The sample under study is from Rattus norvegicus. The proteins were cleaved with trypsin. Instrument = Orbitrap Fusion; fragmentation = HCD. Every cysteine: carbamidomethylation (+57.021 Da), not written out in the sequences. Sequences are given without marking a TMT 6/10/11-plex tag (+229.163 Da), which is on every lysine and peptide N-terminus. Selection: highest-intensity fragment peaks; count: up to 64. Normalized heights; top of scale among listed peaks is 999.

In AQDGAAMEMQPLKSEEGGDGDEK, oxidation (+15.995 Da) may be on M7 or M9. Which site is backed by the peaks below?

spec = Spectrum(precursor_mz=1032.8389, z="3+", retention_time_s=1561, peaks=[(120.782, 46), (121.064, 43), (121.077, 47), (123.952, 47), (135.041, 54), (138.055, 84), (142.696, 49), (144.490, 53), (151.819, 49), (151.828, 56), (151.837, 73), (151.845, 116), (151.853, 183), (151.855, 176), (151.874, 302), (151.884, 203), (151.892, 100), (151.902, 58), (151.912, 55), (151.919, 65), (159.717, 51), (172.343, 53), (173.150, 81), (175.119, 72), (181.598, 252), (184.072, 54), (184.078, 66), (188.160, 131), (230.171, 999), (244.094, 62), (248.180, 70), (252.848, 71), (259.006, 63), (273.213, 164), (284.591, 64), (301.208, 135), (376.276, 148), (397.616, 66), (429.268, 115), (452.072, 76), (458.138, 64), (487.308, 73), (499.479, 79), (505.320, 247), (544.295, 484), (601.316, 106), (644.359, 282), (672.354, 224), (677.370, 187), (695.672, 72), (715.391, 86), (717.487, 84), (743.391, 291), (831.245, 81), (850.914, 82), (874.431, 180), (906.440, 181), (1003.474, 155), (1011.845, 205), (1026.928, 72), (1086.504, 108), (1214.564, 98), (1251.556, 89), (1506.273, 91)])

M9 is the site: AQDGAAMEM[+15.9949]QPLKSEEGGDGDEK. Modification at M9 explains b7 at 874.431 and b8 at 1003.474; modification at M7 does not.

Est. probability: 0.99
Matched peaks:
230.171: intact tag
244.094: int DGA
273.213: a1
301.208: b1
376.276: y1
429.268: b2
487.308: y2-18
505.320: y2
544.295: b3
601.316: b4
644.359: a5
672.354: b5
677.370: y4
715.391: a6
743.391: b6
874.431: b7
906.440: y7
1003.474: b8
1214.564: b10-64
1251.556: y10